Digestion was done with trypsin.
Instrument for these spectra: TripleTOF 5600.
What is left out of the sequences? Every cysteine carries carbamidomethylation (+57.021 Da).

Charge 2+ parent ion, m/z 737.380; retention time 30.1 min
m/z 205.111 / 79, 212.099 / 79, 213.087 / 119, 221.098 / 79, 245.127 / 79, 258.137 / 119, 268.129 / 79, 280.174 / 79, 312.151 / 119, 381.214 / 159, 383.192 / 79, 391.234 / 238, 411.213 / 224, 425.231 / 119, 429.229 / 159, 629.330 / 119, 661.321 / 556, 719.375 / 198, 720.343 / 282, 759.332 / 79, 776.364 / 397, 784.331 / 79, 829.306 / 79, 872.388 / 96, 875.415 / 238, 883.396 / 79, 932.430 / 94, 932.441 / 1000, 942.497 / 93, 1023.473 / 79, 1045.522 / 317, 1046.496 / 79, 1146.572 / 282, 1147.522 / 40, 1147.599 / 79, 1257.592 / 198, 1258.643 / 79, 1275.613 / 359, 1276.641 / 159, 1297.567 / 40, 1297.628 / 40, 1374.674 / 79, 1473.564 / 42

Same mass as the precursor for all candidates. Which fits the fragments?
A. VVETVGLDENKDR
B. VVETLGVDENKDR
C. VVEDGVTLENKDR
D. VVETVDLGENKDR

B, sequence VVETLGVDENKDR. Matching the b and y ions to the spectrum gives 7 for A, 9 for B, 4 for C and 6 for D.

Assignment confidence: 0.99
Explained peaks:
429.229	b4
661.321	y5
759.332	y6-NH3
776.364	y6
875.415	y7
932.441	y8
1045.522	y9
1146.572	y10
1257.592	y11-H2O
1275.613	y11
1374.674	y12